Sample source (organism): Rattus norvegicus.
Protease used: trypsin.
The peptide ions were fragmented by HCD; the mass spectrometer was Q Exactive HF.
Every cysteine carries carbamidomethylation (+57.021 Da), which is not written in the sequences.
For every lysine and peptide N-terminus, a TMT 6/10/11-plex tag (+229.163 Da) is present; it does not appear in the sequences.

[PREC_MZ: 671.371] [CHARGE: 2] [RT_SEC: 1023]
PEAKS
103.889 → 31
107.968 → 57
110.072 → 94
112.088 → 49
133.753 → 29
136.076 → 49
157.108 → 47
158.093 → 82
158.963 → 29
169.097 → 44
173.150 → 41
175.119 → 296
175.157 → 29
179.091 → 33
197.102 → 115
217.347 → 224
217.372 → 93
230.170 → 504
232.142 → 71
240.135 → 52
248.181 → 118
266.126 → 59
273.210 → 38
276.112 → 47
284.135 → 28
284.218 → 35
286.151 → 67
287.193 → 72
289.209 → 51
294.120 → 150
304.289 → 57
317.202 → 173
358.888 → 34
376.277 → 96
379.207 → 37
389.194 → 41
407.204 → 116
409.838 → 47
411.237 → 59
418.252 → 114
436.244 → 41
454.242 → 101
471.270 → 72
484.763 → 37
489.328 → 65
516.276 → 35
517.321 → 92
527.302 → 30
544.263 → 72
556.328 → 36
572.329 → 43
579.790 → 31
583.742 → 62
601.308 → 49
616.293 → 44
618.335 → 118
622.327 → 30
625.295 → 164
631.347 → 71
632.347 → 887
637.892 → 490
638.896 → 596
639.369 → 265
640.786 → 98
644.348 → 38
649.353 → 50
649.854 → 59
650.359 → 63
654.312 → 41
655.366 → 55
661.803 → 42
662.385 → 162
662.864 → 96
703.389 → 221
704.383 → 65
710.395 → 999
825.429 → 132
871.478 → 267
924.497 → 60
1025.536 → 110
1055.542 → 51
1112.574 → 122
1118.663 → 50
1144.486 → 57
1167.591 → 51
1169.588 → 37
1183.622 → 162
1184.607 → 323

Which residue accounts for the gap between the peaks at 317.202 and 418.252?
Gap: 101.050 | Match: threonine (T) | Residue mass: 101.048

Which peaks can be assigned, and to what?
[(175.12, "y1"), (232.14, "y2"), (471.27, "y5"), (639.37, "y7"), (710.40, "y8"), (825.43, "y9"), (924.50, "y10"), (1025.54, "y11"), (317.20, "b1"), (418.25, "b2"), (517.32, "b3"), (632.35, "b4"), (703.39, "b5"), (871.48, "b7"), (157.11, "y1-H2O"), (158.09, "y1-NH3"), (286.15, "y3-NH3"), (454.24, "y5-NH3"), (622.33, "y7-NH3"), (289.21, "a1"), (489.33, "a3"), (662.86, "p-NH3²⁺"), (169.10, "int. AP"), (240.14, "int. APA"), (112.09, "imm. R-NH3"), (230.17, "tag ion")]

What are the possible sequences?
STVDAPAPAAGR
Match probability: 0.99

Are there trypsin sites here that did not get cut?
Missed cleavages: none.

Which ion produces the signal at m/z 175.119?
m/z 175.119 is assigned as y1, that is, the last residue (R), charge 1+.

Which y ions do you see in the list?
y1, y2, y5, y7, y8, y9, y10 and y11.

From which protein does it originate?
T-complex protein 1 subunit eta (Cct7, A0A8I6AR12), residues 525 to 536.